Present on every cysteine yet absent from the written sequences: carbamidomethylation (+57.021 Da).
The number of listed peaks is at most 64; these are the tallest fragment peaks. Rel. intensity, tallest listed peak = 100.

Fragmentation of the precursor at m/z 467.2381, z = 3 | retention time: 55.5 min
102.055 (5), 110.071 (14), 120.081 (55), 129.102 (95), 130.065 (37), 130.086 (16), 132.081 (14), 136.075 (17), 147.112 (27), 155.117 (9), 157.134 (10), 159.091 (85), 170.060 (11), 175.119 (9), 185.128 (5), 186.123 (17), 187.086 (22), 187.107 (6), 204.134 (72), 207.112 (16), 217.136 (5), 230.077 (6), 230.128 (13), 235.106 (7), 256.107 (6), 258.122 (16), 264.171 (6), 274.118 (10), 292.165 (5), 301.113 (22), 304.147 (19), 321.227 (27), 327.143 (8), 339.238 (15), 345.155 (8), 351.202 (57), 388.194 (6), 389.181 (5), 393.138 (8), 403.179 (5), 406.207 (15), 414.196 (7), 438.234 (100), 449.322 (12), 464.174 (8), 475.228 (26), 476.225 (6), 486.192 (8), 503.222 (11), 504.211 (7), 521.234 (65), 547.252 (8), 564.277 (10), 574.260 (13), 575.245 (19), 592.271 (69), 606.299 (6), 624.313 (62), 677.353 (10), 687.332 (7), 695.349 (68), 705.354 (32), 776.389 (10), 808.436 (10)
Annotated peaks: y1 at 147.11 | y2 at 204.13 | y3 at 351.20 | y4 at 438.23 | y5 at 624.31 | y6 at 695.35 | y7 at 808.44 | b2 at 292.17 | b3 at 406.21 | b4 at 521.23 | b5 at 592.27 | b6 at 705.35 | b7 at 776.39 | y1-H2O at 129.10 | y1-NH3 at 130.09 | y2-H2O at 186.12 | y2-NH3 at 187.11 | y5-H2O at 606.30 | y5-NH3 2+ at 304.15 | b3-H2O at 388.19 | b3-NH3 at 389.18 | b4-H2O at 503.22 | b4-NH3 at 504.21 | b5-H2O at 574.26 | b5-NH3 at 575.25 | a2 at 264.17 | a5 at 564.28 | int(AL-CO) at 157.13 | int(AL) at 185.13 | int(SF-CO) at 207.11 | int(ND) at 230.08 | int(AW-CO) at 230.13 | int(SF) at 235.11 | int(WS-H2O) at 256.11 | int(AW) at 258.12 | int(WS) at 274.12 | int(NDA) at 301.11 | int(AWS-H2O) at 327.14 | int(AWS) at 345.16 | int(YND) at 393.14 | int(NDAL) at 414.20 | int(YNDA) at 464.17 | immonium F at 120.08 | immonium Y at 136.08 | immonium W at 159.09
Possible sequences:
1. KYNDALAWSFGK (99%)
Modified residues: none
Elemental formula: C66H94N16O18
Theoretical neutral mass: 1398.6932 Da
Precursor error: -0.5 ppm
Cleavages seen: 10 of 11
Protein match: Disintegrin and metalloproteinase domain-containing protein 30 (ADAM30, Q9UKF2)
Position in protein: 300-311
Observed mass: 1398.692 Da
Residues whose order the peaks leave open: K1-Y2

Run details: organism=Homo sapiens. Protein cleavage by trypsin. Fragmentation: HCD.